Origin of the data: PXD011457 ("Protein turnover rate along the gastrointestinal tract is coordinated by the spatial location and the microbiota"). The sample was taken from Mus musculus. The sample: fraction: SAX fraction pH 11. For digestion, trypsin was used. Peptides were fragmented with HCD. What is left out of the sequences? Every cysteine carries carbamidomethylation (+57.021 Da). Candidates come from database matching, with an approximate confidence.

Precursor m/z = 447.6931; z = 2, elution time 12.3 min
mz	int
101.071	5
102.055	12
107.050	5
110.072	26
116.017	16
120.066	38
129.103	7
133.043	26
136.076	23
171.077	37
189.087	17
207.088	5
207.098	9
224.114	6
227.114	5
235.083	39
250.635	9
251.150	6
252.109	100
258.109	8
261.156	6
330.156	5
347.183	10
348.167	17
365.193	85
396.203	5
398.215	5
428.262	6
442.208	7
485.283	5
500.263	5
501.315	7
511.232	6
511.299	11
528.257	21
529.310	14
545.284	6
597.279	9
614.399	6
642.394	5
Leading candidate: NHLYCST
Confidence in the match: 99%
Modified residues: only the fixed ones
Elemental formula: C37H55N11O13S
Precursor error: +1.7 ppm
Matched intensity: 70%
Backbone bonds with an ion: 5 of 6
Protein: Beta-1,4 N-acetylgalactosaminyltransferase 2 (B4galnt2, Q09199)
Position in protein: 504-510
Neutral mass: 893.372 Da
Stretches of unproven order: N1-H2
Marked peaks:
mz,ion
102.055,y1-H2O
110.072,H immonium
120.066,y1
133.043,C(cam) immonium
136.076,Y immonium
189.087,y2-H2O
207.098,y2
224.114,a2
235.083,b2-NH3
251.150,int HL
252.109,b2
347.183,b3-H2O
348.167,b3-NH3
365.193,b3
500.263,a4
511.232,b4-NH3
528.257,b4